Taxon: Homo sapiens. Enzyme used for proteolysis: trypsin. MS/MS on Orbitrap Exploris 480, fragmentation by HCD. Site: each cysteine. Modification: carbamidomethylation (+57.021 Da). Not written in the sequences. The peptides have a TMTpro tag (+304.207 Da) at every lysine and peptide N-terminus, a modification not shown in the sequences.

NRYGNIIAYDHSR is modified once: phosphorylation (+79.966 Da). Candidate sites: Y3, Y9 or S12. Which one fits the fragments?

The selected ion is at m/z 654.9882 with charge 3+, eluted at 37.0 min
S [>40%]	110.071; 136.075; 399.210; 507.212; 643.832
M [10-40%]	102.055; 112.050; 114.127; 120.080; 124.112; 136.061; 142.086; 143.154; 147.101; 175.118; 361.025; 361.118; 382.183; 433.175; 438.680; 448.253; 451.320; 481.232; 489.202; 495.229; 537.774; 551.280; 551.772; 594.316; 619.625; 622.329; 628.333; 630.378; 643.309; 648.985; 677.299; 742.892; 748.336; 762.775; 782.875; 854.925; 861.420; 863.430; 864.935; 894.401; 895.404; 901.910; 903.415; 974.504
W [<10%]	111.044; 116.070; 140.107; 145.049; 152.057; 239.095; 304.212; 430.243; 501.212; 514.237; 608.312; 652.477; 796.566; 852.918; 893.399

It sits on Y3: NRY[Phospho]GNIIAYDHSR. Take b6^2 at 551.772, b8^2 at 643.832 and y6 at 748.336: this evidence fits Y3 and not Y9. Supporting ion data: y3 at 399.210, b8^2 at 643.832 and b10^2 at 782.875. Fit: Y3, not S12.

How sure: very high, 99%
Peak labels:
* 399.210 = y3
* 110.071 = Imm-H
* 136.075 = Imm-Y
* 643.832 = b8^2
* 782.875 = b10^2
* 175.118 = y1
* 748.336 = y6
* 648.985 = precursor-18^3
* 622.329 = precursor-98^3
* 551.772 = b6^2
* 861.420 = y7
* 495.229 = b5^2
* 677.299 = y5
* 974.504 = y8
* 382.183 = y3-17
* 514.237 = y4
* 608.312 = b7^2